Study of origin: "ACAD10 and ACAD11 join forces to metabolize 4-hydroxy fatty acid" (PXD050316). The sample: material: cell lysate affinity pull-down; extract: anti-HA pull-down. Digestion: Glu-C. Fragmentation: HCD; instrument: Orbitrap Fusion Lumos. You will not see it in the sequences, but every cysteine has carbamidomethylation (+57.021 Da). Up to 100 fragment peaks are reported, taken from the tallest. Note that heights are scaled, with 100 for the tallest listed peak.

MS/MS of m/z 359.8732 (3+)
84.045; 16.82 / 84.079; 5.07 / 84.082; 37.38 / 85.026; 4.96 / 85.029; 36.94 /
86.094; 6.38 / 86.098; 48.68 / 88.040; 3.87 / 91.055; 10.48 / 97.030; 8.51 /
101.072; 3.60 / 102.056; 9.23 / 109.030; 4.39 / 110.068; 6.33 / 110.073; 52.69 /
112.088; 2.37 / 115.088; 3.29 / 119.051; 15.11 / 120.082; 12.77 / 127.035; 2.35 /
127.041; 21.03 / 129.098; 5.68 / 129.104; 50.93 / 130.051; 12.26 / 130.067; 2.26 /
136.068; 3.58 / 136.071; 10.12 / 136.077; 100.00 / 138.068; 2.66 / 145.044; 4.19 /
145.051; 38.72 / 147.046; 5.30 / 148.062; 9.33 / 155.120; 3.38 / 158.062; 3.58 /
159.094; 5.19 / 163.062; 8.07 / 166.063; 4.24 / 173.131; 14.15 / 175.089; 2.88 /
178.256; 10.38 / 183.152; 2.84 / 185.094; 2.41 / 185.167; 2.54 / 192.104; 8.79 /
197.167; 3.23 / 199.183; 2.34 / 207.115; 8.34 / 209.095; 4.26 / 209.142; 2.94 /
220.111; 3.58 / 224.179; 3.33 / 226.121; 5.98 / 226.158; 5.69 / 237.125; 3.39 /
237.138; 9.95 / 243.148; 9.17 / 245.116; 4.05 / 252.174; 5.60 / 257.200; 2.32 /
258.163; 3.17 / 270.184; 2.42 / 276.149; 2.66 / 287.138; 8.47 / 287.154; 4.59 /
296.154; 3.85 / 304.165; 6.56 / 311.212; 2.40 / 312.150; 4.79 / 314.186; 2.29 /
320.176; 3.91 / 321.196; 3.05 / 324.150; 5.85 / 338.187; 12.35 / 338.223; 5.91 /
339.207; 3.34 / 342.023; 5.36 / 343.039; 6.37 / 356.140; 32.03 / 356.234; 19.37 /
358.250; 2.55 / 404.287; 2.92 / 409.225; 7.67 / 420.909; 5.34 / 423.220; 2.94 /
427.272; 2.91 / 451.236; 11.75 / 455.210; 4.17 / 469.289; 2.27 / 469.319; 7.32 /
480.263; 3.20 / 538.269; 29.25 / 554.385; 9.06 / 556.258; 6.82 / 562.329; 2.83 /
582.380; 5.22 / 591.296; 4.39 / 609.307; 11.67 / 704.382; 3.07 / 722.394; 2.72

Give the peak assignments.
86.098: immonium L/I; 84.082: immonium K-17; 538.269: y4; 356.234: b3; 84.045: immonium E-18; 120.082: immonium F; 130.051: y1-18; 451.236: y3; 609.307: y5; 148.062: y1; 102.056: immonium E; 243.148: b2; 287.138: y2-17; 469.319: b4; 304.165: y2; 226.121: y3^2; 338.223: b3-18; 226.158: b4-18^2; 591.296: y5-18; 296.154: y5-18^2; 339.207: b3-17; 704.382: y6-18; 722.394: y6; 112.088: immonium R-17

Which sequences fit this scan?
{"NKILASFRE": "99%"}

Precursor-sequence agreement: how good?
Error -0.1 ppm vs. calculated m/z 359.8732.

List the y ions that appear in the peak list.
y1, y2, y3, y4, y5 and y6.

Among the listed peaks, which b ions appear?
b2, b3 and b4.

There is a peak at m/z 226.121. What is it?
That peak, m/z 226.121, is y3^2: the last 3 residues (FRE), charge 2+.